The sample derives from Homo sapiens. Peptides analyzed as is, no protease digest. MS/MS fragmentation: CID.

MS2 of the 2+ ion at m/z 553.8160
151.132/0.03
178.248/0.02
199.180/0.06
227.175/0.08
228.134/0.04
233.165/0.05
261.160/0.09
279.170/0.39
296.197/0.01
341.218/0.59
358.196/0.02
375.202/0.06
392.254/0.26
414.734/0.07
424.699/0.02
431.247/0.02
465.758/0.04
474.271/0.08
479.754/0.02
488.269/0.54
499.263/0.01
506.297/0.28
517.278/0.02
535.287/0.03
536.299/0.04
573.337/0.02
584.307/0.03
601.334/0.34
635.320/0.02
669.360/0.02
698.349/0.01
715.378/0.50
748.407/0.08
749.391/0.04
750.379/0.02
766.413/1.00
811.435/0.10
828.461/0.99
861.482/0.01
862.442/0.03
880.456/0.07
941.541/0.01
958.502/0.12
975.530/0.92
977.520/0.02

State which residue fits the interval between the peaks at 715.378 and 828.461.
With a residue mass of 113.084, leucine or isoleucine (L/I) matches the gap of 113.083.

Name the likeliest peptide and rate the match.
ILNPYNLFL - firm

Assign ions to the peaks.
199.180 a2
227.175 b2
228.134 int LN
261.160 y2-H2O
279.170 y2
341.218 b3
375.202 int NLF
392.254 y3
506.297 y4
573.337 a5
584.307 b5-NH3
601.334 b5
635.320 int PYNLF
669.360 y5
698.349 b6-NH3
715.378 b6
749.391 y6-NH3
766.413 y6
811.435 b7-NH3
828.461 b7
880.456 y7
958.502 b8-NH3
975.530 b8

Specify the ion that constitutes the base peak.
What appears at m/z 766.413 is y6, namely the last 6 residues (PYNLFL), charge 1+.

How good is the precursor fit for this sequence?
Calculated m/z 553.8159 implies an error of +0.2 ppm.

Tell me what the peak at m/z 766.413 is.
The ion y6 gives the peak at m/z 766.413; it corresponds to the last 6 residues (PYNLFL), charge 1+.